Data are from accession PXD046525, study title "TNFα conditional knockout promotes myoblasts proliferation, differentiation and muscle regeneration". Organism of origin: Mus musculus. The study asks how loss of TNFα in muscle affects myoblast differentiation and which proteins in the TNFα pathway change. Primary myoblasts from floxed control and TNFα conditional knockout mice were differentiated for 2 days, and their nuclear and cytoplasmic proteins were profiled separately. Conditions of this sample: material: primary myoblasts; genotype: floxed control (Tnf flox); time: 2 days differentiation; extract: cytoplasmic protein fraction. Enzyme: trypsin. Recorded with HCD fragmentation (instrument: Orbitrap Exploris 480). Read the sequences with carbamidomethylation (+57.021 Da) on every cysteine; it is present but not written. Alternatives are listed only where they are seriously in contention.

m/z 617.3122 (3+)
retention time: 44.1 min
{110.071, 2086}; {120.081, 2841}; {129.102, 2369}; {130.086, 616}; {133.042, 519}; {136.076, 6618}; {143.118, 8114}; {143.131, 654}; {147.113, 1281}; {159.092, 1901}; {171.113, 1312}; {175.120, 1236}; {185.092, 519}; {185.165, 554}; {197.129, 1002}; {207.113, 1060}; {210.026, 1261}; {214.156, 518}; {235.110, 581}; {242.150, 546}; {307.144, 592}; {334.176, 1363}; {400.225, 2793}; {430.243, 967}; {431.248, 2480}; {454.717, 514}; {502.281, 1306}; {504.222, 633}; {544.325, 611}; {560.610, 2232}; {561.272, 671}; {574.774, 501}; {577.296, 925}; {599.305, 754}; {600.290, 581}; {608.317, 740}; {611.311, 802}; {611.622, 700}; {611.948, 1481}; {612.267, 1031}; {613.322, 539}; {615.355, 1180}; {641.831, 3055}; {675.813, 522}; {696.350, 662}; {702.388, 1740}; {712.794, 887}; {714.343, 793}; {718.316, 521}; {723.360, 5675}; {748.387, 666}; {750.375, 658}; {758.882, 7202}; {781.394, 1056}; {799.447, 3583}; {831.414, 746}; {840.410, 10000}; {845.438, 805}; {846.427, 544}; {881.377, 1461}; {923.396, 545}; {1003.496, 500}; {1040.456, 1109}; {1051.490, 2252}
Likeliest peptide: GIYAYGFEKPSAIQQR plus a sodium ion in place of a proton (+21.982 Da), site not determined
Match probability: 90%
Runners-up: -
Explained peaks:
120.081	Imm-F
136.076	Imm-Y
143.118	a2
171.113	b2
175.120	y1
185.092	int(PS)
207.113	int(YA-CO)
214.156	int(IQ-CO)
235.110	int(YA)
242.150	int(IQ)
334.176	b3
400.225	y7²⁺
544.325	y4
560.610	y14³⁺
574.774	b10²⁺
611.311	prec-H2O³⁺
613.322	y10²⁺
615.355	y5
641.831	y11²⁺
702.388	y6
714.343	y12-H2O²⁺
723.360	y12²⁺
750.375	y13-NH3²⁺
758.882	y13²⁺
799.447	y7
831.414	y14-H2O²⁺
840.410	y14²⁺
923.396	b8
1051.490	b9